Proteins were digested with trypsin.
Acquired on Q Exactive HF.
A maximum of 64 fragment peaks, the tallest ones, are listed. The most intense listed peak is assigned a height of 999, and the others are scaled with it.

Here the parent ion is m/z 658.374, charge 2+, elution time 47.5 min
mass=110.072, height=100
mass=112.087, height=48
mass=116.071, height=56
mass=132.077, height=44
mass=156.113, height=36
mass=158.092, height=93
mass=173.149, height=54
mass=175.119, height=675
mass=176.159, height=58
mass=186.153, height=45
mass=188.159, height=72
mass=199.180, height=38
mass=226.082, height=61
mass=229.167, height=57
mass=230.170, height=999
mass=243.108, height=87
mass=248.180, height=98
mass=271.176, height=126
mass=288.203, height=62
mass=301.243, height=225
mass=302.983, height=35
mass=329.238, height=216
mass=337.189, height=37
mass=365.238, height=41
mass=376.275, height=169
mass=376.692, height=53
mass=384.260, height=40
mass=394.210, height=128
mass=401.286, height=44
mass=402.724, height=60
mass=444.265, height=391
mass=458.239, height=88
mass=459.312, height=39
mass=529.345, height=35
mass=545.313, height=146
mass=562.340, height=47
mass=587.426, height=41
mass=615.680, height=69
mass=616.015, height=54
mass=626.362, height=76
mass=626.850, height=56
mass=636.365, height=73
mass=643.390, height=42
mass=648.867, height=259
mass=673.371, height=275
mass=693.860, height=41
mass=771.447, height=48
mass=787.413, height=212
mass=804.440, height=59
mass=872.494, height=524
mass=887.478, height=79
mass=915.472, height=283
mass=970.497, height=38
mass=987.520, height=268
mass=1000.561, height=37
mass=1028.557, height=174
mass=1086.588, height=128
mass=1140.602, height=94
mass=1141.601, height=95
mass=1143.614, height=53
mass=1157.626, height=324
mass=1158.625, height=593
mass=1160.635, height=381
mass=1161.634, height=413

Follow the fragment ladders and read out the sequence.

The neutral mass of the precursor (m/z 658.374, 2+) is 1314.733 Da.

y ions read from the C-terminal end; the starting point is water plus a proton (19.018):
y1 175.119: +156.101 = R
y2 288.203: +113.084 = L/I
y3 401.286: +113.083 = L/I
y4 529.345: +128.059 = Q
y5 643.390: +114.045 = N
y6 771.447: +128.057 = Q
y7 872.494: +101.047 = T
y8 987.520: +115.026 = D
Spacing between the final y ion and MH+: 328.22 = V with the terminal +229.16

b series read N-terminus first; origin at a proton (1.007):
b1 329.238: +328.231 = V with the terminal +229.16
b2 444.265: +115.027 = D
b3 545.313: +101.048 = T
b4 673.371: +128.058 = Q
b5 787.413: +114.042 = N
b6 915.472: +128.059 = Q
b7 1028.557: +113.085 = L/I
Last b ion to MH+ minus water: 269.17 = a gap, perhaps L/I + R

Assigned peptide (tmt)-VDTQNQLLR, theoretical mass 1314.746 Da. These steps cannot tell L from I.

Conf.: near certain
Peak identities: 230.170 -> whole tag, 175.119 -> y1, 872.494 -> y7, 444.265 -> b2, 915.472 -> b6, 673.371 -> b4, 987.520 -> y8, 301.243 -> a1, 329.238 -> b1, 787.413 -> b5, 1028.557 -> b7, 545.313 -> b3, 271.176 -> y2-NH3, 158.092 -> y1-NH3, 243.108 -> int QN, 887.478 -> a6, 626.362 -> y5-NH3, 288.203 -> y2, 112.087 -> immonium R-NH3, 771.447 -> y6, 401.286 -> y3, 643.390 -> y5, 384.260 -> y3-NH3, 970.497 -> y8-NH3, 1000.561 -> a7, 529.345 -> y4